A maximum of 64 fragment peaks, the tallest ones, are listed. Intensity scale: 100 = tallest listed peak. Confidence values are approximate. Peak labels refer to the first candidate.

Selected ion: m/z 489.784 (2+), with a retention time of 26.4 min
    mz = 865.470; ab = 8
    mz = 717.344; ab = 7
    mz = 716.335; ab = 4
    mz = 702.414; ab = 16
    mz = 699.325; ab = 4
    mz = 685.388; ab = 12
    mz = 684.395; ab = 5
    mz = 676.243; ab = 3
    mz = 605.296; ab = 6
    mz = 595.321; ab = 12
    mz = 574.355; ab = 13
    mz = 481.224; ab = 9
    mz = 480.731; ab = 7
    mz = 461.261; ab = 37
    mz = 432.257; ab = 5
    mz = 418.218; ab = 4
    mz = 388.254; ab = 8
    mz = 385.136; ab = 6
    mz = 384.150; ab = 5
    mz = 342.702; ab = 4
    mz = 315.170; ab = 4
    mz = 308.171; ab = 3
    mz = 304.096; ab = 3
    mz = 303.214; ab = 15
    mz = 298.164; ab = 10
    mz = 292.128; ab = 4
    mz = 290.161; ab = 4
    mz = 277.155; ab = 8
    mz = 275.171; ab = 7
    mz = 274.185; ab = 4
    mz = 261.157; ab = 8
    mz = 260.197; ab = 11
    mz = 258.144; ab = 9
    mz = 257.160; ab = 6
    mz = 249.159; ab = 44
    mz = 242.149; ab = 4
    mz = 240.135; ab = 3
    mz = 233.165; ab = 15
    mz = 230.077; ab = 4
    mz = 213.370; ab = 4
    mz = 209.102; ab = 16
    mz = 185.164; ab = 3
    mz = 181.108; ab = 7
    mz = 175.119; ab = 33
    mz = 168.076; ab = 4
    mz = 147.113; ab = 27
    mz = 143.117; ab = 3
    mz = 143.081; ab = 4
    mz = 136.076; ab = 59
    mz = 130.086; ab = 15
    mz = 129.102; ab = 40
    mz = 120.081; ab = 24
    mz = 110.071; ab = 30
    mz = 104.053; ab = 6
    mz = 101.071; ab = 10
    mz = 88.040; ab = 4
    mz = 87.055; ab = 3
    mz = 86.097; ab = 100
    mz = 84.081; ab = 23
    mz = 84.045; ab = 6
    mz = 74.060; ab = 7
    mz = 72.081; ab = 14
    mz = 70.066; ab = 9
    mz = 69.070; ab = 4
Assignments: 147.113: y1+, 275.171: y2+, 388.254: y3+, 574.355: y5+, 702.414: y6+, 865.470: y7+, 277.155: b2+, 129.102: y1-H2O+, 130.086: y1-NH3+, 257.160: y2-H2O+, 258.144: y2-NH3+, 685.388: y6-NH3+, 342.702: y6-H2O++, 249.159: a2+, 242.149: int. IQ, 292.128: int. YQ, 72.081: imm. V, 84.045: imm. Q-NH3, 84.081: imm. K-NH3, 86.097: imm. L/I, 101.071: imm. Q, 136.076: imm. Y
Possible peptides:
  IYQSVIQK (very strong, 99%)
Formula: C45H75N11O13 | Matched intensity: 55% | Cleavages seen: 6 of 7 | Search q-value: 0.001 | Observed mass: 977.553 Da | Stretches of unproven order: S4-V5

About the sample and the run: Sample from Maribacter sp. MAR_2009_72. The study asks how particle-associated Maribacter strains degrade laminarin without a canonical polysaccharide utilization locus. Maribacter sp. MAR_2009_72 was grown on limiting casamino acids alone or with added laminarin, glucose or galactose, in triplicate cultures, and whole-cell proteomes were compared. Sample conditions: strain: MAR_2009_72 (DSM 29384); material: cells; medium: HaHa_100V with 0.3 g/L casamino acids; treatment: galactose; dose: 2 g/L; time: harvest at OD600 0.25. The proteins were cleaved with trypsin. Setup: Q Exactive HF, HCD.